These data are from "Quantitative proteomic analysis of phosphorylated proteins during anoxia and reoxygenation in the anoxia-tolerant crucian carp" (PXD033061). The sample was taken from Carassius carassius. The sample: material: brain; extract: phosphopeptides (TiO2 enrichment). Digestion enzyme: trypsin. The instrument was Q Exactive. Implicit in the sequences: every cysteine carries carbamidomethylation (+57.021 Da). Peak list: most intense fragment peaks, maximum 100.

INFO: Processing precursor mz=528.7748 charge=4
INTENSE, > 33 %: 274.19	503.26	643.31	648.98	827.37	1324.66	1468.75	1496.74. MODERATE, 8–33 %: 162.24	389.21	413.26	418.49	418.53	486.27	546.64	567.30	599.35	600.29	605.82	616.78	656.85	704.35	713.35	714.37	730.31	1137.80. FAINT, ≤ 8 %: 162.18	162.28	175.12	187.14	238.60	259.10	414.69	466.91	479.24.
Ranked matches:
1) TRVELPQGRGDDTALNDVR (99%)
Mods: none | Monoisotopic mass: 2111.0719 Da | Intensity explained: 57% | Bond coverage: 9 of 18 | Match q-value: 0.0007 | Protein match: Vitelline membrane outer layer protein 1-like (LOC113060436, A0A6P6LNU0) | Protein positions: 186-204 | Measured neutral mass: 2111.070 Da
Peak assignments:
mz,ion
1496.74,b14
1324.66,b12
1468.75,a14
274.19,y2
503.26,y4
713.35,b13^2+
599.35,b5
704.35,b13-18^2+
389.21,y3
486.27,b4
175.12,y1